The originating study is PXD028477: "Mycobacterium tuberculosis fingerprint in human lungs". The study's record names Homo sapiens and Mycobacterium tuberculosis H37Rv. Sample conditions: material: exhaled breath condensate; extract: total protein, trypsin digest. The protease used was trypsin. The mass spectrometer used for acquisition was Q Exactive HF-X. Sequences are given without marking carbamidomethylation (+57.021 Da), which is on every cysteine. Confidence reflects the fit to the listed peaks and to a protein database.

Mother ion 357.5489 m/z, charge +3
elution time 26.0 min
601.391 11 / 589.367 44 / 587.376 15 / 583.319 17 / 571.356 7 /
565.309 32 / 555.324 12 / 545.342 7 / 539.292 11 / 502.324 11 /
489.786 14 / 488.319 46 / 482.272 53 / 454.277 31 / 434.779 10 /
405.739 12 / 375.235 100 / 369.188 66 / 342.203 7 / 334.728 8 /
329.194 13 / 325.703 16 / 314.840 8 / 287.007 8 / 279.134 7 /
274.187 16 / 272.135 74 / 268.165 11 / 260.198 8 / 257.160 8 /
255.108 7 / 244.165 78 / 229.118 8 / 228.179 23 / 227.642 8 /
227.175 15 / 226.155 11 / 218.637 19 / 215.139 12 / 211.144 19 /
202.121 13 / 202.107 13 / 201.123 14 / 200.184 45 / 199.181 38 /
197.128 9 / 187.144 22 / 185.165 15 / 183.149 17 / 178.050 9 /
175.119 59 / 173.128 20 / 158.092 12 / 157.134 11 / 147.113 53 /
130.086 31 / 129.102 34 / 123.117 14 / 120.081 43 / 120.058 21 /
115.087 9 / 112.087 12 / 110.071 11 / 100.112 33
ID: RDPLTITVR, probability 99%
Modified residues: none; Chemical formula: C46H83N15O14; Monoisotopic mass: 1069.6244 Da; Share of listed intensity explained: 41%; Bonds covered: 7 of 8; Protein: Complement C3 (C3, Q2UVX4); Protein positions: 415-423; Protein's organism: Bos taurus
Assignments:
- 112.09: R-NH3 immonium
- 158.09: y1-NH3
- 175.12: y1
- 255.11: b2-NH3
- 257.16: y2-NH3
- 272.14: b2
- 274.19: y2
- 369.19: b3
- 375.24: y3
- 454.28: a4
- 482.27: b4
- 488.32: y4
- 555.32: a5
- 565.31: b5-H2O
- 571.36: y5-H2O
- 583.32: b5
- 589.37: y5